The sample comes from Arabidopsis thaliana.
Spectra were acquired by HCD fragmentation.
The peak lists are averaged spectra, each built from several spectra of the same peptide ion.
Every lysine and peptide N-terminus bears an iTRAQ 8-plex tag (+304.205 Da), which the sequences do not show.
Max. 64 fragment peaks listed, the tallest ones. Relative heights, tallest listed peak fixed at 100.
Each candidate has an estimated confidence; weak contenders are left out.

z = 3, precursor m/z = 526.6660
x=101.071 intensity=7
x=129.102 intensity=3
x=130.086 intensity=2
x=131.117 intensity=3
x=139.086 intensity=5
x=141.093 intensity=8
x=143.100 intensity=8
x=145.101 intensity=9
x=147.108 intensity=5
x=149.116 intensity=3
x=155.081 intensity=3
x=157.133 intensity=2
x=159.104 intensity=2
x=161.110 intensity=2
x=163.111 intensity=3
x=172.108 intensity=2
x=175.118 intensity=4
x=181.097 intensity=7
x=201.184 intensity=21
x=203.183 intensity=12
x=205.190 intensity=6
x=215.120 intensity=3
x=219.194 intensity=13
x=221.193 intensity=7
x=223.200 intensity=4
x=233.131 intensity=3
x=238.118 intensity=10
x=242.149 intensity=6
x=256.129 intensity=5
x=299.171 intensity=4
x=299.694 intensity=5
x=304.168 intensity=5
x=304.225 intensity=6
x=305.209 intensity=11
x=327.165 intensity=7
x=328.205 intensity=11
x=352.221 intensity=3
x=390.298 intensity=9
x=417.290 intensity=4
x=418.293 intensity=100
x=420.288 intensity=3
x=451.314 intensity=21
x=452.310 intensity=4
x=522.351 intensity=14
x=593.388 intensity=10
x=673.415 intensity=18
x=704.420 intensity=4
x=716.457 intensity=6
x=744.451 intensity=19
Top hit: LPTGALQAAK
ID confidence: 0.99
Also possible: none close
Modified residues: only the fixed ones
Formula: C57[13C]14H124N18[15N]2O19
Species: Arabidopsis thaliana
Ion assignments:
x=101.071 intensity=7 ann=Q immonium
x=129.102 intensity=3 ann=?
x=130.086 intensity=2 ann=?
x=131.117 intensity=3 ann=?
x=139.086 intensity=5 ann=?
x=141.093 intensity=8 ann=?
x=143.100 intensity=8 ann=?
x=145.101 intensity=9 ann=?
x=147.108 intensity=5 ann=?
x=149.116 intensity=3 ann=?
x=155.081 intensity=3 ann=?
x=157.133 intensity=2 ann=?
x=159.104 intensity=2 ann=?
x=161.110 intensity=2 ann=?
x=163.111 intensity=3 ann=?
x=172.108 intensity=2 ann=?
x=175.118 intensity=4 ann=?
x=181.097 intensity=7 ann=?
x=201.184 intensity=21 ann=?
x=203.183 intensity=12 ann=?
x=205.190 intensity=6 ann=?
x=215.120 intensity=3 ann=?
x=219.194 intensity=13 ann=?
x=221.193 intensity=7 ann=?
x=223.200 intensity=4 ann=?
x=233.131 intensity=3 ann=?
x=238.118 intensity=10 ann=internal PTG-H2O
x=242.149 intensity=6 ann=internal LQ
x=256.129 intensity=5 ann=internal PTG
x=299.171 intensity=4 ann=?
x=299.694 intensity=5 ann=?
x=304.168 intensity=5 ann=?
x=304.225 intensity=6 ann=?
x=305.209 intensity=11 ann=cleaved tag
x=327.165 intensity=7 ann=internal PTGA
x=328.205 intensity=11 ann=?
x=352.221 intensity=3 ann=?
x=390.298 intensity=9 ann=a1
x=417.290 intensity=4 ann=?
x=418.293 intensity=100 ann=b1
x=420.288 intensity=3 ann=?
x=451.314 intensity=21 ann=y1
x=452.310 intensity=4 ann=y1 iso1
x=522.351 intensity=14 ann=y2
x=593.388 intensity=10 ann=y3
x=673.415 intensity=18 ann=b4
x=704.420 intensity=4 ann=y4-NH3
x=716.457 intensity=6 ann=a5
x=744.451 intensity=19 ann=b5